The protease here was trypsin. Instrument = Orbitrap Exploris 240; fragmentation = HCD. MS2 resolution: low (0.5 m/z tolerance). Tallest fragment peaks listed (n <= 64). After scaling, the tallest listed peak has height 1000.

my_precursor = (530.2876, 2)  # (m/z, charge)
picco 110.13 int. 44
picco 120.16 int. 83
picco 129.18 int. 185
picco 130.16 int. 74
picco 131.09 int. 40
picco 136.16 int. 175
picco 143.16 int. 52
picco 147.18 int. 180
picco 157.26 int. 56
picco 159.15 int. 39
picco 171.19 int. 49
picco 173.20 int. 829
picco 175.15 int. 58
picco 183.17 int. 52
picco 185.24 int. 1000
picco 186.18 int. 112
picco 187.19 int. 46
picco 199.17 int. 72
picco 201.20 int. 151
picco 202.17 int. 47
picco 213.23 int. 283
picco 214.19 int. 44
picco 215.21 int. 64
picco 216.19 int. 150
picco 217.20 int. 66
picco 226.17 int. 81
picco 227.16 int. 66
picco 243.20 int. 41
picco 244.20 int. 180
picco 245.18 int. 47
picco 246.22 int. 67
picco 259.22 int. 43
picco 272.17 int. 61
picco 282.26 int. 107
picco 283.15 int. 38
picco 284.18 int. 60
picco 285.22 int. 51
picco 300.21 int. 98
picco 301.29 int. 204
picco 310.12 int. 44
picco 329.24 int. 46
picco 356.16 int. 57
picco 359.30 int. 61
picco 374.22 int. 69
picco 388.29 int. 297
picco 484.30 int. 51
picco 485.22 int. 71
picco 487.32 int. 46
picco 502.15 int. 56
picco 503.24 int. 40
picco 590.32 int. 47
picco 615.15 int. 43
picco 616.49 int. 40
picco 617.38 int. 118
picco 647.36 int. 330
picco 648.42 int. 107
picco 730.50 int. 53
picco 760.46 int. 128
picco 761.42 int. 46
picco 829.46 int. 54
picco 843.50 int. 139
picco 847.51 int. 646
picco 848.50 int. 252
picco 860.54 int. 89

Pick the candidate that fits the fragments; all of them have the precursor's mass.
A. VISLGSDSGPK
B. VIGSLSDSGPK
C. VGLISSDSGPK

Candidate A. Matches (b and y ions) = 11 for A, 8 for B and 7 for C.

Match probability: 0.99
Labelled peaks: a2+ at 185.24 | y9+ at 847.51 | y7+ at 647.36 | y4+ at 388.29 | b2+ at 213.23 | y9+ isotope at 848.50 | y3+ at 301.29 | y1-H2O+ at 129.18 | y2+ at 244.20 | y1+ at 147.18 | y8+ at 760.46 | y7+ isotope at 648.42 | b3-H2O+ at 282.26 | b3+ at 300.21 | y2-H2O+ at 226.17 | y5-H2O+ at 485.22 | a3+ at 272.17 | y3-NH3+ at 284.18 | y9-H2O+ at 829.46 | y6+ at 590.32 | y8+ isotope at 761.42